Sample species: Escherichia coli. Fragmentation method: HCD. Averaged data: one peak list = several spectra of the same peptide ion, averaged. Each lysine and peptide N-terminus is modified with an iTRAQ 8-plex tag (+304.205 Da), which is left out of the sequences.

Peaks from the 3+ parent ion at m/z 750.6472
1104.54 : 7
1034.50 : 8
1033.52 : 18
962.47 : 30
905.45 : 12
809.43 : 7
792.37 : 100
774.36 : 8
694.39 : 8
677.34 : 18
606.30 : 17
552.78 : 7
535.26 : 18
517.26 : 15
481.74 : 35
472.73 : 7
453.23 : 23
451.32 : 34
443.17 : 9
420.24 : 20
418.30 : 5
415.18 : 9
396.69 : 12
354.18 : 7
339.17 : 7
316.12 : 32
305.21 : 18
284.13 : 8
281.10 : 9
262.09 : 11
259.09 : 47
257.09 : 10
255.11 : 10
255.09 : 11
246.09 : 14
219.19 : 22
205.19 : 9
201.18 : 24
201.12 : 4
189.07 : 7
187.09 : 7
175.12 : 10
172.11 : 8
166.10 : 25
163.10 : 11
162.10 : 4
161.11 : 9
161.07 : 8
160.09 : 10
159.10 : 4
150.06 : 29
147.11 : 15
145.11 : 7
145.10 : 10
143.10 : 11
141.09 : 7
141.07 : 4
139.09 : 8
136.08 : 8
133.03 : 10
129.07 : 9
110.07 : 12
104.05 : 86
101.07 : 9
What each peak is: 150.06 y1 +M, 281.10 y2 +M, 420.24 b1 +N(deam), 535.26 b2 +D, 606.30 b3 +A, 677.34 b4 +A, 792.37 b5 +D, 905.45 b6 +L, 962.47 b7 +G, 1033.52 b8 +A, 1104.54 b9 +A, 517.26 b2-H2O, 774.36 b5-H2O, 246.09 internal GGM, 262.09 internal GGM(ox), 104.05 Imm-M, 305.21 whole tag, 1034.50 b8 M+1
Candidates:
- N(deam)DAADLGAAGGM(ox)GGMGGMGGMM - 35%
- N(deam)DAADLGAAGGMGGMGGM(ox)GGMM - 30%
- N(deam)DAADLGAAGGMGGM(ox)GGMGGMM - 30%
These differ only in where the modification sits.
Source protein: Chaperonin GroEL (groEL, P0A6F5) | Residues: 527-548 | Protein's organism: Escherichia coli